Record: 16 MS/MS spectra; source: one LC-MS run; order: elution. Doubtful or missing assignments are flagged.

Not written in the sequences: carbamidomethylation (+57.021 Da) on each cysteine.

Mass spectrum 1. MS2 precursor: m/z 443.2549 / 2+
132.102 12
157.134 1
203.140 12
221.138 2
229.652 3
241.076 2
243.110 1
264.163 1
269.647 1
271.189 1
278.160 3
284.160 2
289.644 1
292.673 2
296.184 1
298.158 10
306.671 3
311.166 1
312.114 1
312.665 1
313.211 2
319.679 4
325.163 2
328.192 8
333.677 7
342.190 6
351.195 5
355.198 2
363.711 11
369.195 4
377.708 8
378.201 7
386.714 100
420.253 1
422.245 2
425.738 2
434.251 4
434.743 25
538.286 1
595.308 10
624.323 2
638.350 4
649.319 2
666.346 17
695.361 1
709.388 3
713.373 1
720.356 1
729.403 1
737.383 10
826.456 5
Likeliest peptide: RRQNGAAL
Assignment confidence: 0.98
Assigned peaks: 434.743 [p-NH3++], 666.346 [b6-NH3+], 203.140 [y2+], 132.102 [y1+], 298.158 [b5-NH3++], 595.308 [b5-NH3+], 737.383 [b7-NH3+], 377.708 [b7++], 333.677 [b6-NH3++], 342.190 [b6++], 369.195 [b7-NH3++], 434.251 [p-H2O++], 278.160 [b4++], 306.671 [b5++], 313.211 [b2+], 538.286 [b4-NH3+], 269.647 [b4-NH3++], 243.110 [internal QN], 729.403 [y7+], 296.184 [b2-NH3+]

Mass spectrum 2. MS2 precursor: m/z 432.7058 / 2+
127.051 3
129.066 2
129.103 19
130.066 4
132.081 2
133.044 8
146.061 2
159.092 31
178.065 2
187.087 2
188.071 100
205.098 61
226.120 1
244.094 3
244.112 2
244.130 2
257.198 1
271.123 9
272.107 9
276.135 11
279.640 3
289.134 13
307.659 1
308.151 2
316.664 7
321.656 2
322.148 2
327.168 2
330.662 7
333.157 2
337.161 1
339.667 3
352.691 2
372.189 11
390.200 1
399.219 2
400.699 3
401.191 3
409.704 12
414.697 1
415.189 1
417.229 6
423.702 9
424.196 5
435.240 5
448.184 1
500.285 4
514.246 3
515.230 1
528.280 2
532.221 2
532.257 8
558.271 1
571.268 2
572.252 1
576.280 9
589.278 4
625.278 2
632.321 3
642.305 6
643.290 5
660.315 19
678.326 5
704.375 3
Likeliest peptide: unidentified

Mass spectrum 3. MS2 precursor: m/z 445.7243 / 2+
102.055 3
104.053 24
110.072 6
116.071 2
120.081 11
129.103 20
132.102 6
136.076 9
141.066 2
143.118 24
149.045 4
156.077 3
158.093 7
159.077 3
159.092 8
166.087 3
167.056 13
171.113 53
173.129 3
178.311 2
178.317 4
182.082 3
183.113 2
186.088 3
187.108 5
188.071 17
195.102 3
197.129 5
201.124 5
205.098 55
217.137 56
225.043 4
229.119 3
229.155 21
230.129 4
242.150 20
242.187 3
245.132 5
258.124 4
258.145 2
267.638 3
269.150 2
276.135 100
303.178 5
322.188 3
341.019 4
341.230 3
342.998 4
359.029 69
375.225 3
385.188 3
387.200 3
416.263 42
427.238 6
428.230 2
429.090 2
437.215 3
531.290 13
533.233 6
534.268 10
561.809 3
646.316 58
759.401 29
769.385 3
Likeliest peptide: MLDDQRL
Assignment confidence: 0.90
Assigned peaks: 646.316 [y5+], 217.137 [a2+], 416.263 [y3+], 759.401 [y6+], 104.053 [immonium M], 531.290 [y4+], 132.102 [y1+], 245.132 [b2+], 437.215 [p-NH3++]

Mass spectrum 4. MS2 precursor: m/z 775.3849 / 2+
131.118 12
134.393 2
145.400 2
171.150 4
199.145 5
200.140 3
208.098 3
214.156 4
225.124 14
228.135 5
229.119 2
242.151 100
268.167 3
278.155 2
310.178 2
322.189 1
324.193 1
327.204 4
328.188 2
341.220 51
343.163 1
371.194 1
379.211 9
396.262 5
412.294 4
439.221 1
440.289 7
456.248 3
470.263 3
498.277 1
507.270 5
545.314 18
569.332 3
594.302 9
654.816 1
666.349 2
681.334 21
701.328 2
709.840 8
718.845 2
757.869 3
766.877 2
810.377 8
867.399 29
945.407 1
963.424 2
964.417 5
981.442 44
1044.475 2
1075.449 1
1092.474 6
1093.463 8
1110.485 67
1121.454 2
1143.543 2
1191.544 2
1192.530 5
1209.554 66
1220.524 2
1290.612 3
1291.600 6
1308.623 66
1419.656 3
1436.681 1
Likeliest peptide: not identified

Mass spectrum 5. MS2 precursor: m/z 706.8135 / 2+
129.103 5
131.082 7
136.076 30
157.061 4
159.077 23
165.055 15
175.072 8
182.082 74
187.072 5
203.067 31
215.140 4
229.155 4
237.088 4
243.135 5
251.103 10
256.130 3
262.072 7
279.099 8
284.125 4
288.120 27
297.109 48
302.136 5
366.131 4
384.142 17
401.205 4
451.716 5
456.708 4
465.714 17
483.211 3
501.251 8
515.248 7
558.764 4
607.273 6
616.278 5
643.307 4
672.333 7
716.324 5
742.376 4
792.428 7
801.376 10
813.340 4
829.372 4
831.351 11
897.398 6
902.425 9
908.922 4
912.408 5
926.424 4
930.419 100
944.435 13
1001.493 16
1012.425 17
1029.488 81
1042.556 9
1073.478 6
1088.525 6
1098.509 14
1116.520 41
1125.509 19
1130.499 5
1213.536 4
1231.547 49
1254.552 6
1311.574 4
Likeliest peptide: EGQNTVAVSETDY
Assignment confidence: 0.40
Other contenders: TDADDGINSQLTY (0.10)
Different peptides fit this precursor.
Assigned peaks (first sequence): 182.082 [y1+], 1231.547 [b12+], 297.109 [y2+], 1116.520 [b11+], 136.076 [immonium Y], 159.077 [a2+], 279.099 [y2-H2O+], 1088.525 [a11+], 187.072 [b2+], 1213.536 [b12-H2O+]

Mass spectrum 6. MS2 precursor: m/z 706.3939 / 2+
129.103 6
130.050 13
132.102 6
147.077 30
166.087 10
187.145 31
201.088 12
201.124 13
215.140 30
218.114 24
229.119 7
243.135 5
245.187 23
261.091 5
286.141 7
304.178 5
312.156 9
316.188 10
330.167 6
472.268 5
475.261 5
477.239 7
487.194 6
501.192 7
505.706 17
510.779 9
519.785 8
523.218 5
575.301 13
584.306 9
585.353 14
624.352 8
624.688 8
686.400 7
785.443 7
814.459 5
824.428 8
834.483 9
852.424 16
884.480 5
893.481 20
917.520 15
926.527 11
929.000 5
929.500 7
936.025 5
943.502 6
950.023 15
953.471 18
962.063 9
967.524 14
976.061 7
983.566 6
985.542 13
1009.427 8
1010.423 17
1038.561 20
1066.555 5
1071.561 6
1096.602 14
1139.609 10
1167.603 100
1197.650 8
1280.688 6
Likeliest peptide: TLTPRPATEAELL
Assignment confidence: 0.95
Assigned peaks: 1167.603 [b11+], 187.145 [a2+], 215.140 [b2+], 245.187 [y2+], 1038.561 [b10+], 967.524 [b9+], 1096.602 [y10+], 575.301 [b11-H2O++], 316.188 [b3+], 1139.609 [a11+], 510.779 [b10-H2O++], 584.306 [b11++], 1197.650 [y11+], 519.785 [b10++], 1280.688 [b12+], 132.102 [y1+], 475.261 [b9-H2O++]

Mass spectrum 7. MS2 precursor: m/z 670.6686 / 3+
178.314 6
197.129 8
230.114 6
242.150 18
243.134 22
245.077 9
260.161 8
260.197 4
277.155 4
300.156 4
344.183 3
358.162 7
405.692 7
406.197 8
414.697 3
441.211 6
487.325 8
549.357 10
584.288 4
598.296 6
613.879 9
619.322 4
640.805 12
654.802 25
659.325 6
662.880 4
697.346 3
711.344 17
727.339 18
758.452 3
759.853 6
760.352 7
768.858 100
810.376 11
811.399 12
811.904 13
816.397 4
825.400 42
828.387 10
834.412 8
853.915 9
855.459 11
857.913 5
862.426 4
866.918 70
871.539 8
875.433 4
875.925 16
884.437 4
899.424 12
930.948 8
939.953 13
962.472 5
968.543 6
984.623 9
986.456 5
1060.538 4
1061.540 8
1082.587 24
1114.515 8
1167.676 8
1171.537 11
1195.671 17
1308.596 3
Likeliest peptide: no confident match

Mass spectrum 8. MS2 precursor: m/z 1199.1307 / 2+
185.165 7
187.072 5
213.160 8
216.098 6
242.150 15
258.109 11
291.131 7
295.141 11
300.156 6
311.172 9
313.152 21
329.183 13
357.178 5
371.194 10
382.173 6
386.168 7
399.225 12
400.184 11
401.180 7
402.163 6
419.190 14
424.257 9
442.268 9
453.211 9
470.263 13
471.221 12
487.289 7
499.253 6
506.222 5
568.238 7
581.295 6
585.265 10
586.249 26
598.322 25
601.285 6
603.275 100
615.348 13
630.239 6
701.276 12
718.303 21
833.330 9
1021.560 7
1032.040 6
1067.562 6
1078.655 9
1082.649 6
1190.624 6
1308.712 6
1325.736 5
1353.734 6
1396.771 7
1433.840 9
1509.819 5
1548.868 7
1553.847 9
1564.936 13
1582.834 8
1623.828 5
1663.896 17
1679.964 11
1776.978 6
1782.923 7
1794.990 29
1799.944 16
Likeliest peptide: not identified

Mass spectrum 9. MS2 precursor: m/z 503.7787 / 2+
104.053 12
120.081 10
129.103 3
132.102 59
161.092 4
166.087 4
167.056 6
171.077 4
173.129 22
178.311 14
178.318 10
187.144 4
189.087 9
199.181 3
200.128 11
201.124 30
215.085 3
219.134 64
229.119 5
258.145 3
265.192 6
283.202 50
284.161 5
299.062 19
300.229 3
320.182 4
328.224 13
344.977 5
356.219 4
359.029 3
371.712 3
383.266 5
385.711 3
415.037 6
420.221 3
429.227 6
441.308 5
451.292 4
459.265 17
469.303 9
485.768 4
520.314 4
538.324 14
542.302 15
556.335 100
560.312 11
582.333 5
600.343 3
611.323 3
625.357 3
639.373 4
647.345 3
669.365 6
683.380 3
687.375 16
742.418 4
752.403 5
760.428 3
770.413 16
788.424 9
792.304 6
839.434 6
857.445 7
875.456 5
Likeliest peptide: unassigned

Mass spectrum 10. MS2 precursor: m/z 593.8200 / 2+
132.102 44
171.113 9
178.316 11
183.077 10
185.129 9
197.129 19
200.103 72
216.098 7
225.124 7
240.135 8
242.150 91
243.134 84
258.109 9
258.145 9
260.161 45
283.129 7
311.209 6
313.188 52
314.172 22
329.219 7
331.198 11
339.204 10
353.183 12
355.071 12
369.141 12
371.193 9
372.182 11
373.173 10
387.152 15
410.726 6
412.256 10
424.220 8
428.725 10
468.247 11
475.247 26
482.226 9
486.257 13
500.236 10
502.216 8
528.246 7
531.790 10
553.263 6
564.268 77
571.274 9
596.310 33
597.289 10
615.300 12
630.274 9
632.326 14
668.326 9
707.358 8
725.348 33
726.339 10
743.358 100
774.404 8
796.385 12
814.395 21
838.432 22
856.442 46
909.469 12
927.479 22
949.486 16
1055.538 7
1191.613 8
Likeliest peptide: IGSVEEQLAQL
Assignment confidence: 0.99
Assigned peaks: 743.358 [b7+], 242.150 [y2-H2O+], 243.134 [y2-NH3+], 200.103 [internal AQ], 313.188 [y3-H2O+], 856.442 [b8+], 260.161 [y2+], 132.102 [y1+], 725.348 [b7-H2O+], 838.432 [b8-H2O+], 927.479 [b9+], 314.172 [y3-NH3+], 387.152 [internal EEQ], 486.257 [b5+], 615.300 [b6+], 353.183 [internal EQL-H2O], 369.141 [internal EEQ-H2O], 909.469 [b9-H2O+], 468.247 [b5-H2O+], 331.198 [y3+], 373.173 [internal GSVE], 597.289 [b6-H2O+], 500.236 [internal EEQL], 339.204 [b4-H2O+], 258.145 [b3+], 258.109 [internal EQ], 185.129 [internal LA], 171.113 [b2+], 371.193 [internal EQL], 240.135 [b3-H2O+], 1055.538 [b10+]

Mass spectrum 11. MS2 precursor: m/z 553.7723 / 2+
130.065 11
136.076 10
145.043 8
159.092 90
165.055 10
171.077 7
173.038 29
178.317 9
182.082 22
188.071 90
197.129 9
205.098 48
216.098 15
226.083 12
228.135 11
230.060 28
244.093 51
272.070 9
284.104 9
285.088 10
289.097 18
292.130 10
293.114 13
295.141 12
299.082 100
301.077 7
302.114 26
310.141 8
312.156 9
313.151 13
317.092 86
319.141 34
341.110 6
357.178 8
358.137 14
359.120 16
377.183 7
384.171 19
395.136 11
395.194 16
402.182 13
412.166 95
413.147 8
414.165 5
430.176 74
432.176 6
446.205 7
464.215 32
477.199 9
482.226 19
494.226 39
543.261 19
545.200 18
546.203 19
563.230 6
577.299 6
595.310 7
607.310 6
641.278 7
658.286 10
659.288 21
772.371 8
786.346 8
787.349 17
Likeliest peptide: [Gln->pyro-Glu]-QLSTSLPSQY
Assignment confidence: 0.90
Assigned peaks: 494.226 [y4+], 182.082 [y1+], 482.226 [b5-H2O+], 395.194 [b4-H2O+], 293.114 [y2-NH3+], 136.076 [immonium Y], 292.130 [y2-H2O+], 197.129 [a2+], 312.156 [b3+], 477.199 [y4-NH3+], 310.141 [y2+], 595.310 [b6-H2O+], 607.310 [y5+]

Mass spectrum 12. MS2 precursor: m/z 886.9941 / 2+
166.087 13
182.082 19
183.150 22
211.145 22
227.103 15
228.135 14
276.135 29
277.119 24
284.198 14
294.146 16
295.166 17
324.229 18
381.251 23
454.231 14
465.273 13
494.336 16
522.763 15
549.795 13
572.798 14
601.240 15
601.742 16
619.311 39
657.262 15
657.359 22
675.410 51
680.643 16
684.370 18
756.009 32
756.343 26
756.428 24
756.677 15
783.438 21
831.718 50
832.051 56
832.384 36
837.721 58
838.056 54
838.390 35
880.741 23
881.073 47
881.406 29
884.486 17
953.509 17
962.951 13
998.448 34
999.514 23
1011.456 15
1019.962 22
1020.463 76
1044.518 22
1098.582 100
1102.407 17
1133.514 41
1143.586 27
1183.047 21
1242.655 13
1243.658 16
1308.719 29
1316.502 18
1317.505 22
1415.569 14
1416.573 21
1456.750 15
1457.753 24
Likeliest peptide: KQETAVVENVPILGLY
Assignment confidence: 0.90
Assigned peaks: 1098.582 [b10+], 675.410 [y6+], 1308.719 [b12+], 756.428 [b7+], 999.514 [b9+], 657.359 [b6+], 182.082 [y1+], 295.166 [y2+], 549.795 [b10++], 465.273 [y4+]

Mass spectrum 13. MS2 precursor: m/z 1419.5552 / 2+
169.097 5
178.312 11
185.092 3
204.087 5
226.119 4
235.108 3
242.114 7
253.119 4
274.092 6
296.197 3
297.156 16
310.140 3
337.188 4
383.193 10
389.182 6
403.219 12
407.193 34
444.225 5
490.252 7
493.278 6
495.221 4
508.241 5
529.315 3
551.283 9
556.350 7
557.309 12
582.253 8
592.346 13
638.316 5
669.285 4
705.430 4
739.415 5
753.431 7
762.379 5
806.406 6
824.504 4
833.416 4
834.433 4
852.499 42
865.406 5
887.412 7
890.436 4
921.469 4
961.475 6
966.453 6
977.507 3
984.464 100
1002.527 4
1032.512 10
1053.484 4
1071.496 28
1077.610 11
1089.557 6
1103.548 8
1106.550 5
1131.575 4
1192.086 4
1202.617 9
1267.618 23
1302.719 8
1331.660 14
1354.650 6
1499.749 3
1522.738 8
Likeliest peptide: no reliable match

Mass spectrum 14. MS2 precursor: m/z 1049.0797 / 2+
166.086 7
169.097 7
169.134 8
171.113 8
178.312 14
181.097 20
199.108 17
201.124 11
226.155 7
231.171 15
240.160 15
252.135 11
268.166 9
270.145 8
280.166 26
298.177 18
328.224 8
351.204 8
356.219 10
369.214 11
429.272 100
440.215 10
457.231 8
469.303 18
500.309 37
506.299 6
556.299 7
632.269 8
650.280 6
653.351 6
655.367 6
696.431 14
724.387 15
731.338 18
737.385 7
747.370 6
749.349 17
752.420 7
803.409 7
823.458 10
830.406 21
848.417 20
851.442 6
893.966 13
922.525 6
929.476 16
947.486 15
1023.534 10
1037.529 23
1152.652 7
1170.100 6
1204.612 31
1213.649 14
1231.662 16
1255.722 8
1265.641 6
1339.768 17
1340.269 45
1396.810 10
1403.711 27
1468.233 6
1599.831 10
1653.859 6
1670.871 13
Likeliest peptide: unidentified

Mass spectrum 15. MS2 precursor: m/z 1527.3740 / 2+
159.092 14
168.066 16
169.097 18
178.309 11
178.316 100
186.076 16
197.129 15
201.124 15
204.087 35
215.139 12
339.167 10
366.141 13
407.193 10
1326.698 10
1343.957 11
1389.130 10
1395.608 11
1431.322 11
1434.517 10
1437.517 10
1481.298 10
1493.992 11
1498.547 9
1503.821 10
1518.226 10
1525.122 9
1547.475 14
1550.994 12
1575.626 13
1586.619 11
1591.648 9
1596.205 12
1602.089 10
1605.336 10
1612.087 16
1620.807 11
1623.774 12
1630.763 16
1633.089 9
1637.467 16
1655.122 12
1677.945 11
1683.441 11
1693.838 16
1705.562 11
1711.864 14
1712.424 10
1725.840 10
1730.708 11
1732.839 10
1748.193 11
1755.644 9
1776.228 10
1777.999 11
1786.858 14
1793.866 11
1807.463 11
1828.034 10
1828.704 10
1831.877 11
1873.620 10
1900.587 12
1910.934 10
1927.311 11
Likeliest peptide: not identified

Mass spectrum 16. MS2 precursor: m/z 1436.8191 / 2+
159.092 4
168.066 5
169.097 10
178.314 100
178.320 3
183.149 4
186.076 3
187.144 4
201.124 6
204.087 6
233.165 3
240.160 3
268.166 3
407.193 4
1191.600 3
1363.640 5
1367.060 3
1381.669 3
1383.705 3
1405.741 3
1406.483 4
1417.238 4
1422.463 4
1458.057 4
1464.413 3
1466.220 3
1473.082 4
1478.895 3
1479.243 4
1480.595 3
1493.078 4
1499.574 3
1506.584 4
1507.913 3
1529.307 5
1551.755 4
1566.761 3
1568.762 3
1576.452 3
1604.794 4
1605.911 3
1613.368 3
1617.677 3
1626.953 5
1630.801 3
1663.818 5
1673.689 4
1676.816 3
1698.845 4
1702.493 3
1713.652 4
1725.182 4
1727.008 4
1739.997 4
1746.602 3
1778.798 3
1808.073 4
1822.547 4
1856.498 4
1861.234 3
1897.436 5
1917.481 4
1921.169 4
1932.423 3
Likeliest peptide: no peptide assigned

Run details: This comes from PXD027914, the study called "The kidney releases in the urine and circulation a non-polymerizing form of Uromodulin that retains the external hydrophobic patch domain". Sample origin: Homo sapiens. Conditions of this sample: method: Orbitrap Fusion Lumos, chymotrypsin digest, EThcD. The peptides come from proteins digested with chymotrypsin. Acquired with HCD fragmentation.